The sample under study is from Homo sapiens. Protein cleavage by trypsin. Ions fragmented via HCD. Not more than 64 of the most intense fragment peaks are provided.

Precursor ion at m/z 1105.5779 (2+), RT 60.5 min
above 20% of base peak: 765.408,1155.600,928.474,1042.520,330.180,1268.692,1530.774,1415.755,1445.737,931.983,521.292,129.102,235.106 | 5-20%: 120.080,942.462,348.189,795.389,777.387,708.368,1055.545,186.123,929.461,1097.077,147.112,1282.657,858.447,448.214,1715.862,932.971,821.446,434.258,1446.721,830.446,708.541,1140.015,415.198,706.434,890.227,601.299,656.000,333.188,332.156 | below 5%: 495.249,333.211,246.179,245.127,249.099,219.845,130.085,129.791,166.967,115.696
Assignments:
120.080 imm F
129.102 y(1)-H2O
130.085 y(1)-NH3
147.112 y(1)
186.123 internal GK
235.106 b(2)
245.127 internal PF
246.179 y(2)
330.180 b(3)-H2O
332.156 internal PFS
333.188 internal FGK
333.211 y(3)
348.189 b(3)
434.258 y(4)
448.214 internal FGKD
495.249 b(4)
521.292 y(5)
708.368 y(12)++
765.408 y(7)
777.387 b(7)-H2O
795.389 b(7)
858.447 y(15)++
928.474 y(8)
931.983 y(16)++
942.462 b(8)
1042.520 y(9)
1055.545 b(9)
1097.077 parent-NH3++
1155.600 y(10)
1268.692 y(11)
1282.657 b(11)
1415.755 y(12)
1445.737 b(12)
1530.774 y(13)
1715.862 y(15)
Candidate: FSIFGKDFLLNYPFSTSVK
Posterior probability: 99%
PTMs: none; Theoretical neutral mass: 2209.1459 Da; Intensity explained: 88%; Bonds covered: 15 of 18; Order taken from the database: F1-S2, G5-K6, P13-F14